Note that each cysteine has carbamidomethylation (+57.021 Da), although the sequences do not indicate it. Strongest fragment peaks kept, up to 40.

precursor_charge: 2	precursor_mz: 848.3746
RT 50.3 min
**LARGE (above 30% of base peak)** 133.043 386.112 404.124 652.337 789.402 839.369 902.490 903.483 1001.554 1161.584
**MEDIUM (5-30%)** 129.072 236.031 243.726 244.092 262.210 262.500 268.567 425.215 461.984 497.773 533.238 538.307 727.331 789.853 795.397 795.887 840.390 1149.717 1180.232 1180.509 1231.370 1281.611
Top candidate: ENCMCVLHNLSYR 0.99
Modified residues: only the fixed ones
Elemental formula: C69H110N22O22S3
Calculated monoisotopic mass: 1694.7327 Da
Precursor mass error: +1.1 ppm
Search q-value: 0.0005
From protein: Plakophilin-1 (PKP1, Q13835)
Location: 473-485
Protein's organism: Homo sapiens
Peptide ends: one end was not made by the enzyme
Order not fixed by the main ion series: E1-N2, N9-L10, S11-R13
Explained peaks: 789.402 y6, 902.490 y7, 652.337 y5, 1161.584 y9, 1001.554 y8, 839.369 parent-H2O^2, 404.124 b3, 133.043 Imm-C(cam), 386.112 b3-H2O, 244.092 b2, 425.215 y3

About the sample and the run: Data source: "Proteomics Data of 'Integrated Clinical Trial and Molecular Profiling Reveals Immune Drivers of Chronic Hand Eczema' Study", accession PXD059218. The sample was taken from Homo sapiens. Sample conditions: material: skin. Proteins were digested with trypsin. Acquired on Orbitrap Exploris 480 with HCD.